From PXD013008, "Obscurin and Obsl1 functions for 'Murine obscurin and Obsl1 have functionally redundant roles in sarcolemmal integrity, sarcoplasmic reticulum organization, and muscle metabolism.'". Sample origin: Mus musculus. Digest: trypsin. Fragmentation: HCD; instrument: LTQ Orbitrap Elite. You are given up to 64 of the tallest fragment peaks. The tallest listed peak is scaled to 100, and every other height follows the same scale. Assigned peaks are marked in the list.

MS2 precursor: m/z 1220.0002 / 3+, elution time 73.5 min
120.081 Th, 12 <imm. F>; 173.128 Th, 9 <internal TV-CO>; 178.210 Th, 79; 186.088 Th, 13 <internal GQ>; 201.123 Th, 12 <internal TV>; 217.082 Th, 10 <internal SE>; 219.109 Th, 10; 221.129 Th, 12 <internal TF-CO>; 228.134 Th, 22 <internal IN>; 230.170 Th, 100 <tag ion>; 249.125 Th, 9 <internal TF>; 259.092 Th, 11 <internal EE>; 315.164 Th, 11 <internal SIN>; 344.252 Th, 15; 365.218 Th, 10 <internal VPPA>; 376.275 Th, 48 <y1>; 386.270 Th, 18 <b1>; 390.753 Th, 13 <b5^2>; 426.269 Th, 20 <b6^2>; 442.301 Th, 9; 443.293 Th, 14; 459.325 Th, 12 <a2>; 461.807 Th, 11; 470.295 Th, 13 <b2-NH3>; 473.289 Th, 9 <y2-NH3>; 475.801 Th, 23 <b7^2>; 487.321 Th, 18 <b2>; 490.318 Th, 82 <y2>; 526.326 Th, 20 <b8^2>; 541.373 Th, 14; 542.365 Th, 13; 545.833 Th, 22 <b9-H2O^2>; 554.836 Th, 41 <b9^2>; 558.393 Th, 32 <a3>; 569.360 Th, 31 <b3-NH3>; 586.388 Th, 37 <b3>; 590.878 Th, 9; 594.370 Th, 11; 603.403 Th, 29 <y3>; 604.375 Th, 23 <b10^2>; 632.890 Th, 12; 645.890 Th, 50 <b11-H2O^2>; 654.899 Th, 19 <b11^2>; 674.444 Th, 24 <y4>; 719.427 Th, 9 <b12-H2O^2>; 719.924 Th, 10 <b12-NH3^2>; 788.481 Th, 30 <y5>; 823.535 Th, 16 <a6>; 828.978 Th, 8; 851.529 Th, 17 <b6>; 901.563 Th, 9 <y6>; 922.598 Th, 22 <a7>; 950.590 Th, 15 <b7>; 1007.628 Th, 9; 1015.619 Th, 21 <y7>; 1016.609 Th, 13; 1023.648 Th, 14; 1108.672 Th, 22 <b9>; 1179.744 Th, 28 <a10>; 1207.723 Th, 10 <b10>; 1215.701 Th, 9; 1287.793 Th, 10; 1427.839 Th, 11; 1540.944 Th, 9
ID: [TMT6plex]-RTVPPAVTGVTFLSGGQSEEEASINLNAINK[TMT6plex]
Match confidence: 99%
Close rivals: nothing close
PTMs: a TMT 6/10/11-plex tag on the N-terminus and a TMT 6/10/11-plex tag on K31 | Chemical formula: C154[13C]8H267N41[15N]2O52 | Calculated monoisotopic mass: 3656.9779 Da | Error: +0.2 ppm | Cleavages seen: 17 of 30 | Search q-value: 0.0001 | Source protein: Fructose-bisphosphate aldolase A (Aldoa, P05064) | Order taken from the database: F12-I24